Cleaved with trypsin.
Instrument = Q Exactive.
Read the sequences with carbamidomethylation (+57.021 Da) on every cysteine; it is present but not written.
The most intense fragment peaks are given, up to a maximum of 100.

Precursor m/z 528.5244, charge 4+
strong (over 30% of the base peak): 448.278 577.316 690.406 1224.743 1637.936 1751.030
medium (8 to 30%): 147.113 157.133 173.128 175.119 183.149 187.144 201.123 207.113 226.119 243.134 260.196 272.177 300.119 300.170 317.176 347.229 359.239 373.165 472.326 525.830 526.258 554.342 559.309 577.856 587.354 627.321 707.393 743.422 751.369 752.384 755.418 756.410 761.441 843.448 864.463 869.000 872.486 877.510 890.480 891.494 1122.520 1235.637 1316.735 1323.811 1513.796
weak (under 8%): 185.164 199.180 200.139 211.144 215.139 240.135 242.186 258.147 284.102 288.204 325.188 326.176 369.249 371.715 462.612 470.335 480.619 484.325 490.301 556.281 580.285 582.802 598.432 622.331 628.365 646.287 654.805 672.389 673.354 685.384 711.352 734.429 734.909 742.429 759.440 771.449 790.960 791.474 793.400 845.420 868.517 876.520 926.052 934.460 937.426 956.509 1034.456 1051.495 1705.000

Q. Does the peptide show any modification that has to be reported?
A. Negative.

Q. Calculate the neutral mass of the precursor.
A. 2110.068 Da [(m/z − 1.00728) × 4].

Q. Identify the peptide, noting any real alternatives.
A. LWNADHKNIEEALETSLK
Probability: 99%

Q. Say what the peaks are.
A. 147.11 y1 | 242.19 y2-H2O | 260.20 y2 | 272.18 a2 | 300.17 b2 | 347.23 y3 | 448.28 y4 | 559.31 y5-H2O | 577.32 y5 | 672.39 y6-H2O | 690.41 y6 | 711.35 b12^2 | 743.42 y7-H2O | 756.41 y13^2 | 761.44 y7 | 872.49 y8-H2O | 890.48 y8